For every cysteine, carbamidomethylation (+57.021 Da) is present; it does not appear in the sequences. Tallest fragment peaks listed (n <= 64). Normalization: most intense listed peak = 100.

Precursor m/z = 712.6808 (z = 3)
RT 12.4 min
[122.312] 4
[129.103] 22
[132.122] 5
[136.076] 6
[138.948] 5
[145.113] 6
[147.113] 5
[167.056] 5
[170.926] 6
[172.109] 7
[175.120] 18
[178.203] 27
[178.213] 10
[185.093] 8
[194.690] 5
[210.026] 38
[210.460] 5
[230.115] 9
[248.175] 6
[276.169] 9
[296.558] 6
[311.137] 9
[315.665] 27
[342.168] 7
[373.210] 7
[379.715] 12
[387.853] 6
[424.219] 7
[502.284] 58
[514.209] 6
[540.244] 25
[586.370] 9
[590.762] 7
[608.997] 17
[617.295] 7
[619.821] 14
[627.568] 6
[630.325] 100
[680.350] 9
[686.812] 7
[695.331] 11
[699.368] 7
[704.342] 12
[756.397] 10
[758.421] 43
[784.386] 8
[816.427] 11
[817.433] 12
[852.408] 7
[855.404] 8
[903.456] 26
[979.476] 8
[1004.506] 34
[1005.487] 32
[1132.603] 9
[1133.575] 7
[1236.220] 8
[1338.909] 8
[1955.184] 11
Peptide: KQALEEGM(+15.99)TQTSSVPQETR
Estimated confidence: probable
Formula: C86H146N26O35S | Theoretical neutral mass: 2135.0165 Da | Precursor error: +1.9 ppm | Intensity explained: 32% | Backbone bonds with an ion: 8 of 18 | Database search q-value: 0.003 | Observed mass: 2135.021 Da
What each peak is: y1 at 175.120, y2 at 276.169, y5²⁺ at 315.665, b11²⁺ at 617.295, y5 at 630.325, b13-H2O²⁺ at 695.331, b6 at 699.368, b7 at 756.397, y7 at 816.427, y8 at 903.456, y9 at 1004.506

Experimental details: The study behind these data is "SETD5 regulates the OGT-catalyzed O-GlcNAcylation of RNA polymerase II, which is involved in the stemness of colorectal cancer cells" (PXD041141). This one is from Homo sapiens. Anti-FLAG immunoprecipitation of SETD5, SDS-PAGE band excision, in-gel tryptic digestion; nanoLC C18 on an Orbitrap Fusion Lumos with HCD and oxonium-ion-triggered EThcD, data-dependent acquisition. Experimental condition: material: cells; genotype: overexpression of Flag-tagged SETD5 and OGT; treatment: Thiamet-G (OGA inhibitor); extract: anti-FLAG immunoprecipitation, SETD5 gel band in-gel tryptic digest. Proteolysis was carried out with trypsin. Fragmentation: HCD; instrument: Orbitrap Fusion Lumos.